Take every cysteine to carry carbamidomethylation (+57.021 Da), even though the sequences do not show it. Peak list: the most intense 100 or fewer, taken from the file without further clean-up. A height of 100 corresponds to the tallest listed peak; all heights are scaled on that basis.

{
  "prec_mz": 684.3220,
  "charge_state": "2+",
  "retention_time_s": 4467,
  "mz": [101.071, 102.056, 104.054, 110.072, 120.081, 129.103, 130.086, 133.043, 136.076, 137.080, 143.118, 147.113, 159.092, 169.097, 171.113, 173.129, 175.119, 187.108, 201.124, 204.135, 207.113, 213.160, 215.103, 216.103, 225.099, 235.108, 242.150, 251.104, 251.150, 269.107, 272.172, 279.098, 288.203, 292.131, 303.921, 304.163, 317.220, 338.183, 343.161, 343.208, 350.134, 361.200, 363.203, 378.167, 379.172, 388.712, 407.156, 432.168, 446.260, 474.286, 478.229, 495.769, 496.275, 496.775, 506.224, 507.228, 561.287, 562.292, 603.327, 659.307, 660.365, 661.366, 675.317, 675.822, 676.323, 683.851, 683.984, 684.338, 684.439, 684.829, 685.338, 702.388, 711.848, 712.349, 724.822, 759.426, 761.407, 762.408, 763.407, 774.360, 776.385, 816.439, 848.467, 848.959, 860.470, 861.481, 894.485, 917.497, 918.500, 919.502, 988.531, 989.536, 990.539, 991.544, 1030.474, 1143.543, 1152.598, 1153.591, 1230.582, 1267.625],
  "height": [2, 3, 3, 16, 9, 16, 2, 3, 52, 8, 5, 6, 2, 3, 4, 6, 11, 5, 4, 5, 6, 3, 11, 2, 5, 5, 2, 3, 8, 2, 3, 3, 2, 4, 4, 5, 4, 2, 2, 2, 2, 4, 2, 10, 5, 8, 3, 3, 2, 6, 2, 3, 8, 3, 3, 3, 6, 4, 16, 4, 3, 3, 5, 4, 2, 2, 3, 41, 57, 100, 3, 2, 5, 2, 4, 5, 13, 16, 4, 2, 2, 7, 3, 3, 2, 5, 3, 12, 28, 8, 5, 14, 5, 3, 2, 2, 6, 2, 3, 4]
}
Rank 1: HSLSFNDCFLK
ID confidence: 0.90
Modifications: only the fixed ones; Elemental formula: C61H90N16O18S; Monoisotopic mass: 1366.6340 Da; Precursor mass error: -3.3 ppm; Bond coverage: 4 of 10; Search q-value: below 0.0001; Protein: Hepatocyte nuclear factor 3-beta (Foxa2, P35583); Residues: 209-219; Species: Mus musculus; Observed mass: 1366.629 Da; Order not shown by the fragments: S4-L10
Peak annotations: imm H at 110.072, imm F at 120.081, y1-H2O at 129.103, y1-NH3 at 130.086, imm C(cam) at 133.043, y1 at 147.113, b2 at 225.099, b3 at 338.183, precursor-H2O²⁺ at 675.317, precursor-H2O²⁺+i at 675.822, precursor-H2O²⁺+2i at 676.323, y8 at 1030.474, y9 at 1143.543, y10 at 1230.582

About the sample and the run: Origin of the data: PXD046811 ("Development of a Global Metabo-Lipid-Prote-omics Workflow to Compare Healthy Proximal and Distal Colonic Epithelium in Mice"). The sample material stems from Mus musculus. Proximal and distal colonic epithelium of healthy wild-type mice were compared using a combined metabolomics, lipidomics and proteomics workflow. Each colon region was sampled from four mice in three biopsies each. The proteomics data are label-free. Recorded for this sample: genotype: wild type; health: healthy. The enzyme used for digestion was trypsin. Setup: Q Exactive HF-X, HCD.